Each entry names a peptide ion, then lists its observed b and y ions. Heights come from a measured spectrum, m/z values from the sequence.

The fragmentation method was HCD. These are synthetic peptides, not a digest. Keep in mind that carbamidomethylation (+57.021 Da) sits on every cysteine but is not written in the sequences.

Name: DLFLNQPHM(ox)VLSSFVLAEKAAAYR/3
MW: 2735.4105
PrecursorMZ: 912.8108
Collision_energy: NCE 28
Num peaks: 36
175.119 143 y1
229.118 428 b2
338.182 48 y2
340.198 95 y6++
376.187 809 b3
409.219 95 y3
440.238 143 y8++
480.257 190 y4
489.271 238 b4
496.780 238 y9++
546.314 143 y10++
551.294 428 y5
603.314 143 b5
619.848 48 y11++
662.840 95 b11++
663.364 95 y12++
679.389 285 y6
706.356 143 b12++
706.880 95 y13++
731.372 238 b6
749.872 48 b13++
763.422 48 y14++
808.431 380 y7
812.956 48 y15++
823.406 95 b14++
872.940 95 b15++
879.468 571 y8
886.474 238 y16++
955.004 143 y17++
992.552 428 y9
1003.530 999 y18++
1067.559 143 y19++
1091.621 143 y10
1124.581 285 y20++
1181.123 95 y21++
1254.657 48 y22++

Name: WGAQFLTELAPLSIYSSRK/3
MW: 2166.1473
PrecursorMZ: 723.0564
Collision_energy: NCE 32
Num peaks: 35
147.113 10 y1
244.108 180 b2
315.145 120 b3
320.674 20 y5++
377.216 20 y6++
390.246 30 y3
420.732 60 y7++
443.204 70 b4
477.278 170 y4
525.801 450 y9++
561.319 100 y10++
590.272 60 b5
617.861 40 y11++
640.341 370 y5
682.383 40 y12++
703.356 60 b6
732.906 120 y13++
753.425 150 y6
789.448 70 y14++
804.404 30 b7
840.457 470 y7
862.983 80 y15++
927.012 30 y16++
933.446 160 b8
953.541 140 y8
962.531 30 y17++
991.041 50 y18++
1046.531 40 b9
1050.594 999 y9
1117.568 50 b10
1121.631 250 y10
1234.715 80 y11
1363.758 40 y12
1464.806 50 y13
1577.890 10 y14

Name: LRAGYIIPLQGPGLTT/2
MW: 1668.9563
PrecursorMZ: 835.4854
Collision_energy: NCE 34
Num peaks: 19
120.066 30 y1
221.113 110 y2
270.192 40 b2
442.771 40 b8++
488.271 240 y5
545.293 200 y6
561.314 80 b5
591.853 50 b11++
640.380 10 b12++
668.890 40 b13++
674.398 360 b6
787.482 999 b7
883.488 130 y9
996.572 20 y10
997.619 170 b9
1125.678 380 b10
1182.699 250 b11
1336.774 90 b13
1449.858 40 b14

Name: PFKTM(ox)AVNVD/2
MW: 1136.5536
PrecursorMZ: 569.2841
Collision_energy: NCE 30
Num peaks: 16
134.045 103 y1
233.113 546 y2
245.128 175 b2
346.675 103 b6++
347.156 144 y3
373.223 134 b3
396.210 206 b7++
453.231 999 b8++
474.271 62 b4
502.765 515 b9++
621.307 62 b5
692.344 185 b6
791.412 536 b7
893.440 165 y8
905.455 649 b8
1040.508 134 y9

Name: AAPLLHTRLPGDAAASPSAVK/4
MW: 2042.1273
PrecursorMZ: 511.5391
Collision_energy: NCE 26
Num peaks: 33
143.081 130 b2
147.113 60 y1
240.134 10 b3
246.181 20 y2
251.155 160 y5++
294.671 60 y6++
317.218 20 y3
330.190 10 y7++
404.250 50 y4
414.903 10 b12+++
438.582 20 b13+++
447.249 10 y14+++
501.303 280 y5
526.618 20 y16+++
535.777 10 y12++
564.313 30 y17+++
588.335 190 y6
602.007 20 y18+++
621.851 320 b12++
634.358 999 y19+++
657.370 440 b13++
658.037 80 y20+++
659.372 220 y7
670.370 10 y14++
692.888 290 b14++
720.894 50 y15++
728.407 160 b15++
730.409 40 y8
771.923 30 b16++
789.423 90 y16++
801.446 20 y9
845.965 60 y17++
973.594 20 b9

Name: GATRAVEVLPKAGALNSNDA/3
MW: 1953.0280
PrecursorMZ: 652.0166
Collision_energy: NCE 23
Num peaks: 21
205.082 468 y2
319.125 156 y3
343.185 94 b7++
392.719 656 b8++
406.157 156 y4
449.261 656 b9++
520.200 62 y5
529.267 312 y11++
556.320 62 b6
597.354 94 b12++
625.864 94 b13++
661.383 125 b14++
685.363 312 b7
717.925 250 b15++
774.946 624 b16++
784.431 999 b8
818.462 187 b17++
875.484 437 b18++
897.515 905 b9
932.997 125 b19++
1057.527 219 y11

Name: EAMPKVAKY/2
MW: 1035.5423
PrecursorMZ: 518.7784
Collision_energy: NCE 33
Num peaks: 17
182.081 679 y1
201.087 749 b2
310.176 210 y2
332.127 80 b3
353.218 390 y6++
381.213 120 y3
418.739 150 y7++
428.241 110 b8++
454.257 60 y8++
480.282 140 y4
608.377 120 y5
656.344 40 b6
705.429 999 y6
727.381 80 b7
836.470 200 y7
855.476 80 b8
907.507 70 y8

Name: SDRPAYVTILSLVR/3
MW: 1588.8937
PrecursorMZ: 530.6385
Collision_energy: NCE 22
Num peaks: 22
175.119 30 y1
274.187 100 y2
294.197 90 y5++
345.664 40 b6++
350.739 80 y6++
387.271 170 y3
395.198 190 b7++
401.263 110 y7++
445.722 380 b8++
450.797 20 y8++
474.303 909 y4
502.264 270 b9++
527.257 30 b5
558.806 170 b10++
587.388 999 y5
602.322 70 b11++
690.321 230 b6
700.472 230 y6
789.389 240 b7
801.519 260 y7
890.437 260 b8
1003.521 160 b9

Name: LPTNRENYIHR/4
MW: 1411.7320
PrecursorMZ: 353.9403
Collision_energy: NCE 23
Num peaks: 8
175.119 30 y1
312.178 80 y2
401.539 70 y9+++
425.262 50 y3
433.890 999 y10+++
551.288 120 b9++
588.325 10 y4
601.805 340 y9++

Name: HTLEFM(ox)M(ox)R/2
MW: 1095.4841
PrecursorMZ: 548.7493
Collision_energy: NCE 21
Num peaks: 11
175.119 40 y1
239.114 999 b2
352.198 70 b3
469.190 60 y3
480.220 140 y7++
481.241 120 b4
616.258 170 y4
628.309 40 b5
745.301 190 y5
858.385 959 y6
959.432 539 y7

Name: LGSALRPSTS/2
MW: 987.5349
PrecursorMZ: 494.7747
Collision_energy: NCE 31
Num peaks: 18
106.050 130 y1
171.113 420 b2
207.098 80 y2
258.145 140 b3
294.130 10 y3
329.182 70 b4
391.182 210 y4
409.722 30 y8++
438.233 20 y9++
442.253 60 b9++
547.283 280 y5
598.367 210 b6
660.367 519 y6
731.405 320 y7
782.452 60 b8
818.437 599 y8
875.458 999 y9
883.500 50 b9

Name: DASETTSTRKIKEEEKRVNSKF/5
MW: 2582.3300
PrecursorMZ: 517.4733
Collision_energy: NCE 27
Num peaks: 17
166.086 299 y1
187.071 999 b2
274.103 115 b3
439.764 321 y7++
465.253 57 y11+++
495.256 46 y4
502.947 34 y12+++
504.285 57 y8++
568.807 46 y9++
594.325 23 y5
631.362 69 y15+++
633.328 80 y10++
660.373 138 y16+++
694.055 264 y17+++
697.375 80 y11++
727.738 896 y18+++
770.752 46 y19+++